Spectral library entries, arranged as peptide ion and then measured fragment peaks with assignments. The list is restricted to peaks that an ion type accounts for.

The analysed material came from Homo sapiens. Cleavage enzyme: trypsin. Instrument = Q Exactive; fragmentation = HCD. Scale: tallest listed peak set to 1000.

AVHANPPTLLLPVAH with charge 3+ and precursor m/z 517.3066
- [110.072,323] (immonium H)
- [156.078,747] (y1)
- [212.124,156] (y4^2)
- [227.117,691] (y2)
- [268.167,246] (internal-PVA)
- [295.660,105] (b6^2)
- [308.176,170] (b3)
- [379.212,165] (b4)
- [385.704,143] (b8-H2O^2)
- [423.240,1000] (y4)
- [442.245,121] (b9-H2O^2)
- [493.255,613] (b5)
- [536.327,257] (y5)
- [590.314,114] (b6)
- [649.406,143] (y6)
- [731.436,247] (y14-NH3^2)
- [770.401,188] (b8-H2O)
- [788.406,185] (b8)
- [883.498,113] (b9-H2O)
- [901.510,296] (b9)
- [1014.575,140] (b10)
Certainty: near certain

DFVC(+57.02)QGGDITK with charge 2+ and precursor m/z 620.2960
- [86.098,593] (immonium L/I)
- [88.041,81] (a1)
- [101.072,203] (immonium Q)
- [120.082,769] (immonium F)
- [129.104,543] (y1-H2O)
- [130.088,131] (y1-NH3)
- [133.044,117] (immonium C(cam))
- [147.114,313] (y1)
- [230.079,89] (internal-GGD)
- [235.110,1000] (a2)
- [248.164,173] (y2)
- [258.152,94] (y5-H2O^2)
- [263.105,774] (b2)
- [289.100,84] (internal-C(+57.02)Q)
- [362.174,111] (b3)
- [439.711,130] (y8^2)
- [590.325,364] (y6)
- [701.362,203] (y7-NH3)
- [718.386,174] (y7)
- [861.395,94] (y8-NH3)
- [878.417,553] (y8)
- [977.484,208] (y9)
Certainty: near certain